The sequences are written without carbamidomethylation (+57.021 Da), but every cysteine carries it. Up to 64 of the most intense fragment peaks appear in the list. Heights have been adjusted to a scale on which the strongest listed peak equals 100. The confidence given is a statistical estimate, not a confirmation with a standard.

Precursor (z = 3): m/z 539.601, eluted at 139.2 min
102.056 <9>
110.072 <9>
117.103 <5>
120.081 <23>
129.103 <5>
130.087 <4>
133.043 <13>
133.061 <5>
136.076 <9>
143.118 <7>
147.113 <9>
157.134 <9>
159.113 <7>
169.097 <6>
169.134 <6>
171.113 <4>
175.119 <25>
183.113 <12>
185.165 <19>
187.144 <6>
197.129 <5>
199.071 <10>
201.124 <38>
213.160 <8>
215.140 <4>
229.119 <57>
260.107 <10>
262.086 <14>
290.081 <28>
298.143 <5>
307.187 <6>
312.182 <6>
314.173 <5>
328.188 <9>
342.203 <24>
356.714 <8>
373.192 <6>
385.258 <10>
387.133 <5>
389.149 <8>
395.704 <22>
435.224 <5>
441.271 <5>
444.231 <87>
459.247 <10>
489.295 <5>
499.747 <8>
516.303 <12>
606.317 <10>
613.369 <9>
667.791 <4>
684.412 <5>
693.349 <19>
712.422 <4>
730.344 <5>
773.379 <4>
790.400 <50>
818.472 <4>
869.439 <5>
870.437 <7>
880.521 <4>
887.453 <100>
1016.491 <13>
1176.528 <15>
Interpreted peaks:
175.119: y1
312.182: y2
459.247: y3
606.317: y4
693.349: y5
790.400: y6
395.704: y6++
887.453: y7
444.231: y7++
1016.491: y8
1176.528: y9
229.119: b2
342.203: b3
441.271: b4
730.344: b6
773.379: y6-NH3
869.439: y7-H2O
435.224: y7-H2O++
499.747: y8-H2O++
201.124: a2
185.165: int. LV-CO
213.160: int. LV
260.107: int. VC
262.086: int. CE-CO
290.081: int. CE
328.188: int. DLV
373.192: int. LVC
387.133: int. CEP
389.149: int. VCE
102.056: Imm-E
110.072: Imm-H
120.081: Imm-F
133.043: Imm-C(cam)
Call: IDLVCEPPSFFHR
Reliability: almost certain
Intensity explained: 77%; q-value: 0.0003; Source protein: Pseudouridylate synthase RPUSD4, mitochondrial (RPUSD4, A0A8V1A364); Protein positions: 401-413; Organism: Gallus gallus; Measured neutral mass: 1615.781 Da; Residues whose order the peaks leave open: I1-D2

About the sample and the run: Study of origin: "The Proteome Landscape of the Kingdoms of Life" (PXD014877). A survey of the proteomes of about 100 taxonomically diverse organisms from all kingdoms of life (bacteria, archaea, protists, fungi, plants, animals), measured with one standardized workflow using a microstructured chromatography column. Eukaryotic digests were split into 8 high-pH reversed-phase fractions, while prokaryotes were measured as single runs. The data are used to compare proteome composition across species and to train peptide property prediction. Sample details: organism: Gallus gallus; fraction: high-pH fraction 7. Peptides were produced with trypsin as the protease. Fragment spectra were generated by HCD and measured on Q Exactive.